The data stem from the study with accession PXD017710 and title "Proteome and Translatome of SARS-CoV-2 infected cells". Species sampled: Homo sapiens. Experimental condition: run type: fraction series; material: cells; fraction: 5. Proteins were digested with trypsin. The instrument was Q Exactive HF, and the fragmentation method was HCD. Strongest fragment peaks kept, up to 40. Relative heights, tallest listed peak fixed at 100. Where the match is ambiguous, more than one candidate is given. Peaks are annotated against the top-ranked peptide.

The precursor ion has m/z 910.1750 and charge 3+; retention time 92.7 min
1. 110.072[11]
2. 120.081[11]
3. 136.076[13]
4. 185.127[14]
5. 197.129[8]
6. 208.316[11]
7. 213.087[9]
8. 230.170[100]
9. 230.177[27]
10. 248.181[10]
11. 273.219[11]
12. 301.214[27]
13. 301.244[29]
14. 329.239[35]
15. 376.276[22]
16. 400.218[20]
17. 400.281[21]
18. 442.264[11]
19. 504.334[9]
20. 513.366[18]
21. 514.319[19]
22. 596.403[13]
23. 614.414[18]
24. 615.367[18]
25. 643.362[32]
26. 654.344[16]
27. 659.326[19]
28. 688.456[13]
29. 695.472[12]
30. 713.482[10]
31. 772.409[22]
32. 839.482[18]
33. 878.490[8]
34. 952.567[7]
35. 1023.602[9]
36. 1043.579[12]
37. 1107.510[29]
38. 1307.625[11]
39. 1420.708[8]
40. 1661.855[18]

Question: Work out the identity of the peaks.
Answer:
  376.276 y1 +K[+229.1629]
  504.334 y2 +Q
  688.456 y4 +AL
  1043.579 y17^2
  329.239 b1 +[+229.1629]-V
  514.319 b3 +AN
  643.362 b4 +E
  839.482 b6 +PV
  952.567 b7 +L
  1023.602 b8 +A
  301.244 a1
  615.367 a4
  120.081 imm. F
  230.170 cleaved tag

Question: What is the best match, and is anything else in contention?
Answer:
#1 [+229.1629]-VANEPVLAFTQGSPERDALQK[+229.1629], confident

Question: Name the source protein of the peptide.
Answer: Delta-1-pyrroline-5-carboxylate dehydrogenase, mitochondrial (ALDH4A1, P30038), residues 32 to 52.

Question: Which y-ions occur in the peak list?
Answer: y1, y2, y4 and y17.